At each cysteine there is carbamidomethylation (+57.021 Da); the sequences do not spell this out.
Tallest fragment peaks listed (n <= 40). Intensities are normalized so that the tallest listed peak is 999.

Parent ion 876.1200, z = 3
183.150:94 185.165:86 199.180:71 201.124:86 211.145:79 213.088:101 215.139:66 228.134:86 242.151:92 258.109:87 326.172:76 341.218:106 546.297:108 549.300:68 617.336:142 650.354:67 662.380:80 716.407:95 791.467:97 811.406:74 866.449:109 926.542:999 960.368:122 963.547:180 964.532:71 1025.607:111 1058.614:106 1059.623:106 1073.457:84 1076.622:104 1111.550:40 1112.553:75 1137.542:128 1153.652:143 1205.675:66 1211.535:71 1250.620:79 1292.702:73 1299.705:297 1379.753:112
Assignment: [+42.0106]-TSIEDQDELSSLLQVPLVAGTVNR
Est. probability: 90%
Could also be: nothing close
Precursor error: -4.4 ppm
Share of listed intensity explained: 52%
Bonds covered: 8 of 23
Organism: Homo sapiens
Observed mass: 2625.338 Da
Peak labels:
int. PL-CO	183.150
int. SI	201.124
int. PL	211.145
b(2)-H2O	213.088
int. QV	228.134
int. LQ	242.151
b(3)-H2O	326.172
int. LQV	341.218
y(5)	546.297
y(6)	617.336
y(7)	716.407
y(9)	926.542
b(8)	960.368
y(10)	1025.607
b(9)	1073.457
y(11)	1153.652

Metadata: Species sampled: Homo sapiens. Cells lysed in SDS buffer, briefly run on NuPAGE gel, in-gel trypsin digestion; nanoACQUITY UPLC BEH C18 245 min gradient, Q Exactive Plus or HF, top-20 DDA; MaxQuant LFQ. Recorded for this sample: strain: OVISE; material: cultured cells; genotype: ARID1A mutant with tet-inducible wild-type ARID1A; treatment: vehicle (DMSO); time: 96 h; medium: RPMI 1640 with 10% fetal calf serum. The digestion used trypsin. Fragment ions were generated by HCD.